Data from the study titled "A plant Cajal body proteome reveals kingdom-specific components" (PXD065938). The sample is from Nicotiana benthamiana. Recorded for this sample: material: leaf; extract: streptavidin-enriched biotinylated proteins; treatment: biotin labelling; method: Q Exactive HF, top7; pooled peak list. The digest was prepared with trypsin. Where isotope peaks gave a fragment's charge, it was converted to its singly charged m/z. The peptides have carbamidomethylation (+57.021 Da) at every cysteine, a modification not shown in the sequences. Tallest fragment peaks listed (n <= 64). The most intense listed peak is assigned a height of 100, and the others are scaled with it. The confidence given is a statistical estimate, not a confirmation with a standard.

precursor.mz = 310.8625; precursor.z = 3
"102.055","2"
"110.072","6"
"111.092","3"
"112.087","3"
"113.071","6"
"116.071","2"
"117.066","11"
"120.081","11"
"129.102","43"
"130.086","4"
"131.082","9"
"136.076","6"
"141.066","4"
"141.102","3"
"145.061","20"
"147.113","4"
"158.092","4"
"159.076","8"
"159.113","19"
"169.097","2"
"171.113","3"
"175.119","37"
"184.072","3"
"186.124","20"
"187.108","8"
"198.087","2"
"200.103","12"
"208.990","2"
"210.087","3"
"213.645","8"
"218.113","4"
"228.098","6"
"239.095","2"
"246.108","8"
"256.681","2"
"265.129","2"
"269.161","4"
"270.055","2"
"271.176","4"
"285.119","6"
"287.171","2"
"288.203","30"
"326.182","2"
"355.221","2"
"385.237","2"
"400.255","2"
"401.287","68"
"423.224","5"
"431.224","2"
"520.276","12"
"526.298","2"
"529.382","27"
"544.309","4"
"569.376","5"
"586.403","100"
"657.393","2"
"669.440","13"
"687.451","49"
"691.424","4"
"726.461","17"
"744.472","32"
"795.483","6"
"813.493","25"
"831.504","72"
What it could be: {"VSGTGKILR": "99%"}
Modified residues: none; Theoretical neutral mass: 929.5658 Da; Precursor mass error: -0.2 ppm; Bond coverage: 8 of 8; Observed mass: 929.566 Da; Residues the ladder does not order: none
Labelled peaks:
112.087 R-NH3 immonium
117.066 int SG-CO
131.082 int GT-CO
141.066 int GT-H2O
145.061 int SG
158.092 y1-NH3
159.076 int GT
159.113 a2
169.097 b2-H2O
175.119 y1
186.124 int GK
187.108 b2
228.098 int SGT-H2O
246.108 int SGT
256.681 y4-NH3++
269.161 int TGK-H2O
271.176 y2-NH3
287.171 int TGK
288.203 y2
400.255 int TGKI
401.287 y3
529.382 y4
569.376 y5-NH3
586.403 y5
669.440 y6-H2O
687.451 y6
726.461 y7-H2O
744.472 y7
813.493 y8-H2O
831.504 y8